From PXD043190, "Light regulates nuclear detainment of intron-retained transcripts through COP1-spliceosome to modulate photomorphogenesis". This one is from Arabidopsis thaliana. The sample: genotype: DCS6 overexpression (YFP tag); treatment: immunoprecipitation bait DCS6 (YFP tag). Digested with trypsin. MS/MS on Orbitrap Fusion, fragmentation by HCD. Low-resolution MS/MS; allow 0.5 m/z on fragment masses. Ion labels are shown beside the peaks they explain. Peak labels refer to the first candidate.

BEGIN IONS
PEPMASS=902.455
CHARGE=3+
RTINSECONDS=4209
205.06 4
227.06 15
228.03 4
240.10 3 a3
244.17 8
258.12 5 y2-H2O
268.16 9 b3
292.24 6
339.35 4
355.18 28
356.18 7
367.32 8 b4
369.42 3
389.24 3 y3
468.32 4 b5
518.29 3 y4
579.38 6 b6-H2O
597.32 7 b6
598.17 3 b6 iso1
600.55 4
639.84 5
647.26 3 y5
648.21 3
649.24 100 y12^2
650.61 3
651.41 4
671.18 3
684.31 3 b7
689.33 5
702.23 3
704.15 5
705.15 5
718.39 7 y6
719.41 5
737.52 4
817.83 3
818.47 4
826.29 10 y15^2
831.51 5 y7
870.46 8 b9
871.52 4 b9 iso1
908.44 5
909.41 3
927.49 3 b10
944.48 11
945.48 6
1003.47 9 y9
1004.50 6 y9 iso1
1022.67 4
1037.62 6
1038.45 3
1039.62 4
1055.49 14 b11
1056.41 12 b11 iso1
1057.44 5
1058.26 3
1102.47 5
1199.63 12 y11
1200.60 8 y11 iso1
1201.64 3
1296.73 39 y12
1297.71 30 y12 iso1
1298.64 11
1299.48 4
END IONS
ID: PAVVTESADGQPEQPPVTAIAEELEK
P(correct): 0.99
Calculated mass: 2704.3443 Da; Matched intensity: 61%; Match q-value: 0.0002; Observed mass: 2704.343 Da; Termini: one end was not made by the enzyme; Residues whose order the peaks leave open: P1-V3, A8-D9, P12-Q14, P16-V17, T18-A19, L24-K26